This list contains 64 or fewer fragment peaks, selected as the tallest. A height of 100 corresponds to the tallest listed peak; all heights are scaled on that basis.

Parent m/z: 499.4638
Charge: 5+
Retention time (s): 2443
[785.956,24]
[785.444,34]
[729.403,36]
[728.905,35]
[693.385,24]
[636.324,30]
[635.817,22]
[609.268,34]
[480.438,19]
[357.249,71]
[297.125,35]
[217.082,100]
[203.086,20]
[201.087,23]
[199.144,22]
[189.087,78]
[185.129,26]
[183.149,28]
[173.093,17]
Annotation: y3 (357.25), b5 (609.27), y12++ (693.39), y13++ (728.91), y13++ iso1 (729.40), y14++ (785.44)
Best candidate: KFDMSVSELAEANKLDTEKPLK - 60% or anything else - 40%

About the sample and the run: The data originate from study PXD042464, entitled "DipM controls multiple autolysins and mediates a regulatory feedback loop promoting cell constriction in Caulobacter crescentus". The sample is from Caulobacter vibrioides. Recorded for this sample: strain: NA1000 derivative; material: cells; extract: anti-FLAG co-immunoprecipitation after formaldehyde crosslinking. Protein cleavage by trypsin. The fragmentation method was HCD, and the measurements were made on Q Exactive Plus.